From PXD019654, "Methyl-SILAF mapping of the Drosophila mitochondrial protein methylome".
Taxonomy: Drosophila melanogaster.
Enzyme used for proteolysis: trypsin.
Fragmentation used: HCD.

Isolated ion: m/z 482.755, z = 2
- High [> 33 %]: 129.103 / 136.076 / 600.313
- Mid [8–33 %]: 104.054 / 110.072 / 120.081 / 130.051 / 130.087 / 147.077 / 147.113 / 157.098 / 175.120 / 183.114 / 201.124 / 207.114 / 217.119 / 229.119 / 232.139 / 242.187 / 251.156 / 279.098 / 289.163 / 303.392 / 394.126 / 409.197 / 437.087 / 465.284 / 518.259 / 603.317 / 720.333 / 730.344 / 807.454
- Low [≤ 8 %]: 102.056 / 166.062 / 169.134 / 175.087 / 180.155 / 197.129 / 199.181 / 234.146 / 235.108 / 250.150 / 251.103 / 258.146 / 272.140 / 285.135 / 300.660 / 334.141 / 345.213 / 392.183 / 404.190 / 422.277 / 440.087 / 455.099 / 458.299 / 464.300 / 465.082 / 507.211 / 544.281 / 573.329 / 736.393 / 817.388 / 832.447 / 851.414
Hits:
- IDYDIKPT 90%
Formula: C44H69N9O15 | Monoisotopic mass: 963.4913 Da | Explained intensity: 24% | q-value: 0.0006 | From protein: Probable maleylacetoacetate isomerase 1 (GstZ1, Q9VHD3) | Location: 57-64 | Order taken from the database: P7-T8
Fragment assignments: 217.12 y2 | 345.21 y3 | 458.30 y4 | 573.33 y5 | 736.39 y6 | 851.41 y7 | 229.12 b2 | 392.18 b3 | 507.21 b4 | 102.06 y1-H2O | 201.12 a2 | 394.13 DYD internal | 136.08 Y immonium